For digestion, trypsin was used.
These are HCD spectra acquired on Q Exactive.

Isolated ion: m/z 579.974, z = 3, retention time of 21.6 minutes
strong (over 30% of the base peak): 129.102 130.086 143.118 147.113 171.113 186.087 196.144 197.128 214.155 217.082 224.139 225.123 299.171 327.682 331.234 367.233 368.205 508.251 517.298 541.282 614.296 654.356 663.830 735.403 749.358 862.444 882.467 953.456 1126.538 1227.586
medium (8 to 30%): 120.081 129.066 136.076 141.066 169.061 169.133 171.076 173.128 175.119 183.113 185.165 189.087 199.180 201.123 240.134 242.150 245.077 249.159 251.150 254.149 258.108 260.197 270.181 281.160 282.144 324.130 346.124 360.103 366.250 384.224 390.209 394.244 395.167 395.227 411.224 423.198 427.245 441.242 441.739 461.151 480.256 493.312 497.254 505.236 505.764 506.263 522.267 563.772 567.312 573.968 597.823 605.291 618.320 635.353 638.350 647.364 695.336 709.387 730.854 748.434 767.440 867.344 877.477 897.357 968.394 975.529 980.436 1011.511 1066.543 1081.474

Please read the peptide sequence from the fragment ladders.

The precursor m/z of 579.974 at charge 3+ translates to a neutral mass of 1736.900 Da.

Take water plus a proton (19.018) as the start and read the y series from the C-terminus:
y1 147.113: +128.095 = K
y2 260.197: +113.084 = L/I
y3 331.234: +71.037 = A
y 517.298: +186.064 = a gap consistent with W, or A + D, or E + G
y 654.356: +137.058 = H
y 767.440: +113.084 = L/I
y 882.467: +115.027 = D
y 1011.511: +129.044 = E
y 1126.538: +115.027 = D
y 1227.586: +101.048 = T
MH+ - last y ion: 510.32 = a gap that this step does not resolve

Stepping through the b ions from the N-terminus, beginning from a proton (1.007):
b2 242.150: +241.143 = a gap consistent with L/I + Q
b3 299.171: +57.021 = G

From b 299.171, y 1227.586 and the neutral mass: 212.16 = a gap consistent with L/I + V

From these steps alone: [241.143 Da]G[212.16 Da]TDEDLH[186.064 Da]ALK. Leu and Ile weigh the same, so both are written L.

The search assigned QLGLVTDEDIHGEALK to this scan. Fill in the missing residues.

241.143 Da is QL, whose residues add up to 241.143.
212.16 Da is LV, whose residues add up to 212.152.
186.064 Da is GE, whose residues add up to 186.064.
Peptide mass: 1736.894 Da (calculated).

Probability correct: 0.99
Peak assignments:
129.10,y1-H2O+
130.09,y1-NH3+
143.12,int(LG-CO)
147.11,y1+
171.11,int(LG)
173.13,int(VT-CO)
183.11,int(VT-H2O)
189.09,int(TD-CO)
201.12,int(VT)
214.16,a2+
217.08,int(TD)
224.14,b2-H2O+
225.12,b2-NH3+
242.15,b2+
245.08,int(DE)
251.15,int(IH)
258.11,int(GEA)
260.20,y2+
270.18,int(GLV)
281.16,b3-H2O+
282.14,b3-NH3+
299.17,b3+
324.13,int(HGE)
327.68,y6++
331.23,y3+
346.12,int(TDE)
360.10,int(DED)
384.22,y7++
394.24,b4-H2O+
395.17,int(HGEA)
395.23,b4-NH3+
423.20,int(DIHG)
441.74,y8++
461.15,int(TDED)
493.31,b5-H2O+
497.25,y9-H2O++
506.26,y9++
517.30,y5+
563.77,y10++
573.97,parent-H2O+++
605.29,y11-H2O++
614.30,y11++
654.36,y6+
663.83,y12++
695.34,b13-H2O++
709.39,b7-H2O+
730.85,b14-H2O++
767.44,y7+
882.47,y8+
953.46,b9-H2O+
1011.51,y9+
1066.54,b10-H2O+
1126.54,y10+
1227.59,y11+